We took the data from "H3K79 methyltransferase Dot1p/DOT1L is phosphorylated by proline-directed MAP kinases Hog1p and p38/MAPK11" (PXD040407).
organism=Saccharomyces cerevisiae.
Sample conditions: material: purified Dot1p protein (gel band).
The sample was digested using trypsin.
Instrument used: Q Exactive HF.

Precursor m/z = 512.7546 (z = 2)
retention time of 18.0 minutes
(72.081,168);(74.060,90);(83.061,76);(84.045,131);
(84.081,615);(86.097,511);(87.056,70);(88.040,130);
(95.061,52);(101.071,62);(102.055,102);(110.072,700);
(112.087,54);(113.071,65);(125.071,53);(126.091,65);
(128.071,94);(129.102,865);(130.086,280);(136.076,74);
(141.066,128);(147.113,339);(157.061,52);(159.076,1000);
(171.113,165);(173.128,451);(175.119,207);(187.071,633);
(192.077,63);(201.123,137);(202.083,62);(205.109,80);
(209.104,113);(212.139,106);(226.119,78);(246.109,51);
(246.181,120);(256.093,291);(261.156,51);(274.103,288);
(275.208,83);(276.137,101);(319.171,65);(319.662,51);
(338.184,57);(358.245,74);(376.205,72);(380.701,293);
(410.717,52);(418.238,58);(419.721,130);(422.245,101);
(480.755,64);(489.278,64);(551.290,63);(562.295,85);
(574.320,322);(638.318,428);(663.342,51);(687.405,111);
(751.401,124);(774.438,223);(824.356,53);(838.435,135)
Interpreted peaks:
y1 +K: 147.113
y2 +K: 275.208
y3 +M[Oxidation]: 422.245
y4 +E: 551.290
y5 +S: 638.318
y5²⁺: 319.662
y6 +L: 751.401
y6²⁺: 376.205
y7 +S: 838.435
y7²⁺: 419.721
b2 +DA: 187.071
b3 +S: 274.103
y1-H2O: 129.102
y1-NH3: 130.086
y3-CH4SO: 358.245
y5-CH4SO: 574.320
y6-CH4SO: 687.405
y7-CH4SO: 774.438
y7-H2O²⁺: 410.717
b3-H2O: 256.093
a1: 88.040
a2: 159.076
a3: 246.109
precursor-CH4SO²⁺: 480.755
internal SL-CO: 173.128
internal SL: 201.123
internal M[Oxidation]K: 276.137
imm E-H2O: 84.045
imm K-NH3: 84.081
imm L/I: 86.097
imm E: 102.055
Ranked matches:
* DASLSEM[Oxidation]KK (prob. 0.99)
Monoisotopic mass: 1023.4907 Da | Share of listed intensity explained: 69% | Bond coverage: 7 of 8 | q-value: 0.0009 | Precursor neutral mass: 1023.495 Da